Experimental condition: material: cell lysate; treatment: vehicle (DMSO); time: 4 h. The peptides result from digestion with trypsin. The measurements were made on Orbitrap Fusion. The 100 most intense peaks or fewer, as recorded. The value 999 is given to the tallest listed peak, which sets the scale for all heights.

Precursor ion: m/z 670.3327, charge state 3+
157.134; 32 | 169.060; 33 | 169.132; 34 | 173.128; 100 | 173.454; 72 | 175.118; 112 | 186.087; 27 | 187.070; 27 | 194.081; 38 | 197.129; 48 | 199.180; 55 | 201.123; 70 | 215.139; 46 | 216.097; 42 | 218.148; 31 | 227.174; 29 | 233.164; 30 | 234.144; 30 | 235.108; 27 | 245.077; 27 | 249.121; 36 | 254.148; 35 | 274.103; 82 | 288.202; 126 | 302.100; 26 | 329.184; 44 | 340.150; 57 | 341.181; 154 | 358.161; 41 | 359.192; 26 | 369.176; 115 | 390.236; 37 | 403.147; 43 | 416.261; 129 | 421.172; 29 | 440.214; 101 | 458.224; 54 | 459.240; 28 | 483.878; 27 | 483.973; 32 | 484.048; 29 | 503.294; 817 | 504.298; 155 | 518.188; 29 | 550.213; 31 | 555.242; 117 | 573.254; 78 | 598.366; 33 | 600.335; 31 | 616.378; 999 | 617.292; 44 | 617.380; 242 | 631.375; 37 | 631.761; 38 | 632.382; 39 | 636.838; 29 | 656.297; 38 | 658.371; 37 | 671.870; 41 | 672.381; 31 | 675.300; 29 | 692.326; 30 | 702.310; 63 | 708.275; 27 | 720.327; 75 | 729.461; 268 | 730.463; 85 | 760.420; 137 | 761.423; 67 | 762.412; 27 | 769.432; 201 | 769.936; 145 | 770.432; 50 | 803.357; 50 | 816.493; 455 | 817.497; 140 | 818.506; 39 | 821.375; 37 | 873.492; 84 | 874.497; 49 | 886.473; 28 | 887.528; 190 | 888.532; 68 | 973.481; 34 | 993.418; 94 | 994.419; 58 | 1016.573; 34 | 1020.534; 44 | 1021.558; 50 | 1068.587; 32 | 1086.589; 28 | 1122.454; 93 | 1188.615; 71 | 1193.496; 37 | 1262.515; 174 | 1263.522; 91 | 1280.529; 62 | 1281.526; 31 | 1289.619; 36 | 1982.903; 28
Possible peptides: {"ESGLADFTGDEASILSQIR": "very high, 98%"}
Modifications: none; Chemical formula: C85H137N23O33; Theoretical neutral mass: 2007.9749 Da; Species: Enterocloster hominis; Neutral mass: 2007.976 Da
Explained peaks:
int SI-CO	173.128
y1	175.118
int AD	187.070
int IL-CO	199.180
int SI	201.123
int SQ	216.097
int IL	227.174
int DE	245.077
int FT	249.121
b3	274.103
y2	288.202
int GDE	302.100
int LSQ	329.184
b4-H2O	369.176
int TGDE	403.147
y3	416.261
int DFTG	421.172
b5-H2O	440.214
b5	458.224
y4	503.294
y4 13C	504.298
b6-H2O	555.242
b6	573.254
y5-H2O	598.366
y5	616.378
y5 13C	617.380
a7	692.326
b7-H2O	702.310
b7	720.327
y6	729.461
y6 13C	730.463
b8-H2O	803.357
y7	816.493
y7 13C	817.497
y7 13C2	818.506
b8	821.375
y8	887.528
y8 13C	888.532
b10	993.418
b10 13C	994.419
y9	1016.573
b11	1122.454
y11	1188.615
b12	1193.496
b13-H2O	1262.515
b13-H2O 13C	1263.522
b13	1280.529
b13 13C	1281.526